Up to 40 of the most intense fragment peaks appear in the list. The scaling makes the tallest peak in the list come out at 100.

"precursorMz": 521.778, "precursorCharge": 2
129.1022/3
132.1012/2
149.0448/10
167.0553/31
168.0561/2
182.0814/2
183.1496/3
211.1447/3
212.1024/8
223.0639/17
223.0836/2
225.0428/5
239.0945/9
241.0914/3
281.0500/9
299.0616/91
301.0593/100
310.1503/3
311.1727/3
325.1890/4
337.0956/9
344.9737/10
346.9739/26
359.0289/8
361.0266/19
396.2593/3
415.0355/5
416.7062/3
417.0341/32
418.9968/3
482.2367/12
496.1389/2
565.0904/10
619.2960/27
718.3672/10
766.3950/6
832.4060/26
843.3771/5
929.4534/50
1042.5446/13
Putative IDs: {"LPNVHGRSY": "near certain"}
Elemental formula: C46H71N15O13
Calculated monoisotopic mass: 1041.5356 Da
Share of listed intensity explained: 27%
Cleavages seen: 6 of 8
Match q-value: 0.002
Organism: Homo sapiens
Observed mass: 1041.541 Da
Annotated peaks:
y1	182.0814
a2	183.1496
b2	211.1447
y5++	310.1503
internal PNV	311.1727
b3	325.1890
y7++	416.7062
y4	482.2367
y5	619.2960
y6	718.3672
y7	832.4060
y8	929.4534
precursor	1042.5446

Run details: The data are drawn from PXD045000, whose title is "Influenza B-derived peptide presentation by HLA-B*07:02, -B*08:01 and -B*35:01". Sampled organism(s): Homo sapiens. Experimental condition: strain: C1R.B*35:01; material: B-lymphoblastoid cells; genotype: transfected with HLA-B*35:01; treatment: uninfected; extract: HLA class I peptides immunopurified with W6/32 antibody; fraction: pool 9. Digestion enzyme: none used. Data were collected on Q Exactive.